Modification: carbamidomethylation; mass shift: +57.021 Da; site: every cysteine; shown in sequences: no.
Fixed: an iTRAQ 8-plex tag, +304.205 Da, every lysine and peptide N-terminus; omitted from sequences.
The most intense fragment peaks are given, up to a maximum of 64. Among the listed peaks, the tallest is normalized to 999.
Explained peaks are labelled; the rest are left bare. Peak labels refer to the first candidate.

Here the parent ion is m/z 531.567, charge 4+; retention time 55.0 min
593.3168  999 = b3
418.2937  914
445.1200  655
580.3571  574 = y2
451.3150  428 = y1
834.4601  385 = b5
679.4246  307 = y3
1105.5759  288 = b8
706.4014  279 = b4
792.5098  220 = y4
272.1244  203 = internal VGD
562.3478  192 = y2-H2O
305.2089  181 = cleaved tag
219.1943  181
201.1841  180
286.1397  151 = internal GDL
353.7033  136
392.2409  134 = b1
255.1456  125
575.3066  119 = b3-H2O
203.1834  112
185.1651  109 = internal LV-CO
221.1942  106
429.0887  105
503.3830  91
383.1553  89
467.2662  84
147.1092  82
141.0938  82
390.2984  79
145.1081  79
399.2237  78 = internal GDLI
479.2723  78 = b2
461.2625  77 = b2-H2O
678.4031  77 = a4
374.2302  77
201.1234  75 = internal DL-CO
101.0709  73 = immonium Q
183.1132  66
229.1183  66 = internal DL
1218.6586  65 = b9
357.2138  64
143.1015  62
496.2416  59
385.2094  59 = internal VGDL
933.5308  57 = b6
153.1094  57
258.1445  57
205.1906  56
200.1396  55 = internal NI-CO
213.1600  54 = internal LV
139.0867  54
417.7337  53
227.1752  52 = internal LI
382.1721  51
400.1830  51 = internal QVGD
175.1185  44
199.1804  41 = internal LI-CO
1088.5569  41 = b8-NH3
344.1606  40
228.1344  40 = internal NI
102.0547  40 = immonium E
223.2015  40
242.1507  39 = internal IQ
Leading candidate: SSNIQVGDLILVEK
Match confidence: secure
Modifications: only the fixed ones; Molecular formula: C80[13C]14H163N23[15N]2O29; Matched intensity: 59%; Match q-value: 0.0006; Neutral mass: 2122.239 Da; Order not shown by the fragments: G7-D8

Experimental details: Origin (species): Rattus rattus. Experimental condition: material: INS-1E insulinoma cells; strain: INS-1E. Proteins were proteolysed with trypsin. Acquired on LTQ Orbitrap Velos with HCD.